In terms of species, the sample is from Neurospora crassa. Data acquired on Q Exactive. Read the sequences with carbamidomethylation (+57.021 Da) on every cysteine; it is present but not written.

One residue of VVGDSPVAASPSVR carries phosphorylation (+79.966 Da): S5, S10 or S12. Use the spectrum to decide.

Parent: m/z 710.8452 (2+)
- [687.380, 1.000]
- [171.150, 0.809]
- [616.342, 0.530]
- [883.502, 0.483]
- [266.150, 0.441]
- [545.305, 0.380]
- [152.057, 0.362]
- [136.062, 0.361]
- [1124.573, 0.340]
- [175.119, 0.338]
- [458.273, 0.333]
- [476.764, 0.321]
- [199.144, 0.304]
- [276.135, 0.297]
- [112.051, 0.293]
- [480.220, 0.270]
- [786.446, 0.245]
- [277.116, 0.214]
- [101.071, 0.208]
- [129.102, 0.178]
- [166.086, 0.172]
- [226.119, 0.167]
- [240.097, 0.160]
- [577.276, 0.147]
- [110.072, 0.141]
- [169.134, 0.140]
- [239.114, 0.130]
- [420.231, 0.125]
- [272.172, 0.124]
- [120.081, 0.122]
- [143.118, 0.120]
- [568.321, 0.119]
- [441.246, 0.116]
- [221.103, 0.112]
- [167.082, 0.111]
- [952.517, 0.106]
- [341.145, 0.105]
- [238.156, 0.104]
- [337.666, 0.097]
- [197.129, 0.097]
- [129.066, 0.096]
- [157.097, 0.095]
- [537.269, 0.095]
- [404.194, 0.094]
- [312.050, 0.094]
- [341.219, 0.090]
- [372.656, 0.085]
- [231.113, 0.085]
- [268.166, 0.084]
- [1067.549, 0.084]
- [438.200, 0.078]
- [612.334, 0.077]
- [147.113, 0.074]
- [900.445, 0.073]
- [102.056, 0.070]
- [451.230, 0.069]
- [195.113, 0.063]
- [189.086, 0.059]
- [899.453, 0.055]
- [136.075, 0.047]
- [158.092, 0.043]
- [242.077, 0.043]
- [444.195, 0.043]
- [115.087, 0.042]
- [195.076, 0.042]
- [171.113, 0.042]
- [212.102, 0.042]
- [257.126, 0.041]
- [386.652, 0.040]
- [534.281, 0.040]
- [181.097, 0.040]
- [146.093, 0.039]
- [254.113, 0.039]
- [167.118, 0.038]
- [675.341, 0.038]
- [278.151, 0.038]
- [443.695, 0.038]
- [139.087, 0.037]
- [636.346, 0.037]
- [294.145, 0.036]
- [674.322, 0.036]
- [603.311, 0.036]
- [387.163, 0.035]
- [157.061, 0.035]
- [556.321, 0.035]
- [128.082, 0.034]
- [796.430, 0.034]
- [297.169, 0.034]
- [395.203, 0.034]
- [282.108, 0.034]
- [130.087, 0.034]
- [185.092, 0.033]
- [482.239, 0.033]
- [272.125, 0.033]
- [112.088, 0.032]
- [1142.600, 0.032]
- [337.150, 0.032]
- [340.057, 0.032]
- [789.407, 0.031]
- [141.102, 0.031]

The position is S5, as in VVGDS[Phospho]PVAASPSVR. The ions y6 at 616.342, y7 at 687.380 and y9 at 883.502 fit S5 and not S10. A fit to y6 at 616.342, y7 at 687.380 and y9 at 883.502 is obtained with S5 and not with S12.

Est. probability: 0.99
Annotated peaks: y1 at 175.119 | y4 at 458.273 | y5 at 545.305 | y6 at 616.342 | y7 at 687.380 | y8 at 786.446 | y9 at 883.502 | b2 at 199.144 | y1-NH3 at 158.092 | y4-NH3 at 441.246 | y10-H3PO4 at 952.517 | y10-H3PO4^2 at 476.764 | y11-H3PO4 at 1067.549 | y11-H3PO4^2 at 534.281 | y12-H3PO4 at 1124.573 | b3-H2O at 238.156 | b6-H3PO4 at 537.269 | a2 at 171.150 | internal VG-CO at 129.102 | internal VA-CO at 143.118 | internal VG at 157.097 | internal SP-H2O at 167.082 | internal PV-CO at 169.134 | internal VA at 171.113 | internal SP at 185.092 | internal PV at 197.129 | internal PVA at 268.166 | internal VGD at 272.125 | internal GDS[Phospho] at 340.057 | imm(R-NH3) at 112.088